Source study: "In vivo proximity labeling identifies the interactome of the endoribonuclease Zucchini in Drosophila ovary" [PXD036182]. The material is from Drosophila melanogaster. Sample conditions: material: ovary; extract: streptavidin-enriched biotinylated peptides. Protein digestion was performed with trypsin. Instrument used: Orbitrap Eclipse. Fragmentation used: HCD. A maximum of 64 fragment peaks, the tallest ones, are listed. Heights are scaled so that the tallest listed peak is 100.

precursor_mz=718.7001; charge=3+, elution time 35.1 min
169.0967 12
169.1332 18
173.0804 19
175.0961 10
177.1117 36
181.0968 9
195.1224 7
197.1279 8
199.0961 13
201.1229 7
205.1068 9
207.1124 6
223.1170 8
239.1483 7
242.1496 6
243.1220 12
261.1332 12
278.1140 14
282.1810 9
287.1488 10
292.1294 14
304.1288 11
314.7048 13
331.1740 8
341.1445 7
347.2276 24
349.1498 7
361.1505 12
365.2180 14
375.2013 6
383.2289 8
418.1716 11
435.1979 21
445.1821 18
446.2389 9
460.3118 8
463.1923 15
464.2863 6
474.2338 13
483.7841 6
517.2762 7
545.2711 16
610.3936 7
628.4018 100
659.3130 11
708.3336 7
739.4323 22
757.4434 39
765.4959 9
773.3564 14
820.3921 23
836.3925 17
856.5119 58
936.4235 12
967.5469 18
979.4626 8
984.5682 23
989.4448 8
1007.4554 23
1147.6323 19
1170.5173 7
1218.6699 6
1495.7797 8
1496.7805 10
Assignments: 628.4018: y6, 856.5119: y8, 757.4434: y7, 347.2276: y3, 984.5682: y9, 1007.4554: b12, 739.4323: y7-18, 435.1979: a6, 1147.6323: y10, 169.1332: int. PV-28, 967.5469: y9-17, 445.1821: b6-18, 545.2711: int. PVGGYA, 463.1923: b6, 292.1294: int. YQ, 278.1140: b3, 773.3564: b10, 474.2338: int. PVGGY, 314.7048: y6(2+), 169.0967: int. AP, 936.4235: b11, 659.3130: b8, 1496.7805: y14 isotope, 282.1810: int. PAL, 383.2289: int. PALT, 197.1279: int. PV, 989.4448: b12-18, 1495.7797: y14, 460.3118: y4, 979.4626: a12, 349.1498: int. YGGA, 1170.5173: b13, 610.3936: y6-18, 201.1229: int. TV, 483.7841: y9-18(2+), 1218.6699: y11
Interpretation: GGYGGAPVGGYAYQVQ(+0.98)PALTVK (confidence 99%)
PTMs: deamidation on Q16
Formula: C99H148N24O30
Precursor error: -0.4 ppm
Backbone bonds with an ion: 12 of 21
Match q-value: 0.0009
Observed mass: 2153.078 Da
Stretches of unproven order: G1-Y3, G4-A6, P7-V8, P17-A18, T20-K22